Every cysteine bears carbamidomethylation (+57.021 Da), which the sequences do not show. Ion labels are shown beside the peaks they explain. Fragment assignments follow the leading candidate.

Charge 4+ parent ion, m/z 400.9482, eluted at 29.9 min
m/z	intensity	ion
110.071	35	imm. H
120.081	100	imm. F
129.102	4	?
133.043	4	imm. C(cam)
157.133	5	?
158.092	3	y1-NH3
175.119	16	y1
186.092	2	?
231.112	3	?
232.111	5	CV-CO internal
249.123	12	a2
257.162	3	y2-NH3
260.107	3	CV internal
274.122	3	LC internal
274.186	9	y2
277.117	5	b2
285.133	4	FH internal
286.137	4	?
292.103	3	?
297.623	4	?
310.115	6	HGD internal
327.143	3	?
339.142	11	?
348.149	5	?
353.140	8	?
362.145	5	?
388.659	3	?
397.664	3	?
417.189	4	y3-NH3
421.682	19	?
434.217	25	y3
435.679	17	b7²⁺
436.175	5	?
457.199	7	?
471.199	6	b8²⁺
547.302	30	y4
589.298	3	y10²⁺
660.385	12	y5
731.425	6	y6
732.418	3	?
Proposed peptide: FEFHGDHALLCVR
Confidence in the match: 99%
Chemical formula: C72H105N21O19S
Mass error: +1.3 ppm
Matched intensity: 76%
Cleavages seen: 8 of 12
Measured neutral mass: 1599.764 Da

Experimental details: organism=Homo sapiens. The sample: material: urine; clinical group: healthy; extract: protein fraction (ultrafiltration retentate, digested); fraction: fraction 7-9; method: LC-MS/MS, Q Exactive. MS2 fragmentation method: HCD.